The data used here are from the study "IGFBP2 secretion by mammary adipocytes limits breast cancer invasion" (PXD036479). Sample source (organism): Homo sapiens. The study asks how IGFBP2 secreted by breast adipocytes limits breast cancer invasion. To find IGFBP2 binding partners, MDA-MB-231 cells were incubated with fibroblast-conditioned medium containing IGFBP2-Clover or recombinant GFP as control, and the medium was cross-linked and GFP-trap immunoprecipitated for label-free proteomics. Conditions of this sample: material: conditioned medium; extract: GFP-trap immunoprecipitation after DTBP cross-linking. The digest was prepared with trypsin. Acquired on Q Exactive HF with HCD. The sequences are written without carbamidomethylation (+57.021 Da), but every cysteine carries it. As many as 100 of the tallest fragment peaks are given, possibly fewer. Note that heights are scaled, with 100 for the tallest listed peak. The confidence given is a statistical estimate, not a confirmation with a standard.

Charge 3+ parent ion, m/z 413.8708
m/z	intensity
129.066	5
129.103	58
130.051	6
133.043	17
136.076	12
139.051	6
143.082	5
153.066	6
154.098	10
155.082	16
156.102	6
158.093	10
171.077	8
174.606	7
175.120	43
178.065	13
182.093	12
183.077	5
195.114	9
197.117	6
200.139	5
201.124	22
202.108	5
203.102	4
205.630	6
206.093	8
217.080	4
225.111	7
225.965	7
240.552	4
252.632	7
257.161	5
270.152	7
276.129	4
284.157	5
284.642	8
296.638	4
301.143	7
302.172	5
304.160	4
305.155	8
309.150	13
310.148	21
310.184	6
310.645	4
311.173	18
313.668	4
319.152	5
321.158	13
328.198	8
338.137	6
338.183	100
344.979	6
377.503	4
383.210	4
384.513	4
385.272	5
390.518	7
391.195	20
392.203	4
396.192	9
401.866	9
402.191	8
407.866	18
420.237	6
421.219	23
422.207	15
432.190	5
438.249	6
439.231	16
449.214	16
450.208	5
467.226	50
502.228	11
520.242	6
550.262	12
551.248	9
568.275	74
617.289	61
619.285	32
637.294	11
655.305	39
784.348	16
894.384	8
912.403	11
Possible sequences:
1. QAKQESTEYR | very strong
Backbone bonds with an ion: 7 of 9 | Organism: Homo sapiens | Residues the ladder does not order: Q1-K3
Assignments: {"136.076": "immonium Y", "158.093": "y1-NH3", "175.120": "y1", "182.093": "b2-H2O", "183.077": "b2-NH3", "200.139": "internal-AK", "225.111": "y3-H2O 2+", "257.161": "internal-KQ", "276.129": "y4-NH3 2+", "284.642": "y4 2+", "310.184": "b3-H2O", "311.173": "b3-NH3", "319.152": "y5-H2O 2+", "321.158": "y2-NH3", "328.198": "b3", "338.183": "y2", "407.866": "precursor-H2O 3+", "438.249": "b4-H2O", "439.231": "b4-NH3", "449.214": "y3-H2O", "467.226": "y3", "550.262": "y4-H2O", "551.248": "y4-NH3", "568.275": "y4", "637.294": "y5-H2O", "655.305": "y5", "784.348": "y6", "912.403": "y7"}